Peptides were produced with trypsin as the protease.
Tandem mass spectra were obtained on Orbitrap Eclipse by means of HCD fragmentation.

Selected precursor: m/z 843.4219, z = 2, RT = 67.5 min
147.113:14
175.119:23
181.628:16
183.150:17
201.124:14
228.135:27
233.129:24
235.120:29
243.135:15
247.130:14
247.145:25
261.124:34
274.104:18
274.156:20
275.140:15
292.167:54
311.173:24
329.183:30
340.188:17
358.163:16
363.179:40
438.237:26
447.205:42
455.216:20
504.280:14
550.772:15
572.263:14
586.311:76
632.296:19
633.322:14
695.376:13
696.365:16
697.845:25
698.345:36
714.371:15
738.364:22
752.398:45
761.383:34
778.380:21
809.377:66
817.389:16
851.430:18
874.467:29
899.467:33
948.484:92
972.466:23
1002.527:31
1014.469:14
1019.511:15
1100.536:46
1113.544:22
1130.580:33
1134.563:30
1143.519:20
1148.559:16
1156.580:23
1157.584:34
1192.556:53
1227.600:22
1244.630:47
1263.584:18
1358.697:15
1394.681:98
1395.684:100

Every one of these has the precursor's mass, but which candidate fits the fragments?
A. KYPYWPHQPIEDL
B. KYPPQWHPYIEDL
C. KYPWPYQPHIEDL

A fits best. The number of matched b and y ions is 12 for A, 4 for B and 6 for C.

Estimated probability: 0.99
Fragment ions:
247.130	y2
274.156	b2-H2O
275.140	b2-NH3
292.167	b2
340.188	int PIE
358.163	y3-H2O
363.179	int PHQ
447.205	int PYW
455.216	int PIED
550.772	b8²⁺
586.311	y5
696.365	y6-H2O
697.845	y11²⁺
698.345	y11²⁺ iso1
714.371	y6
738.364	b5
809.377	int PYWPHQ
851.430	y7
948.484	y8
1100.536	b8
1134.563	y9
1394.681	y11
1395.684	y11 iso1
Another precursor seems to contribute: INTLNQQIQEELSR (2+), giving y1 175.119, b2 228.135, b3 329.183, y4 504.280, y5 633.322, y6 761.383, y7 874.467, y8 1002.527, y9 1130.580, y10 1244.630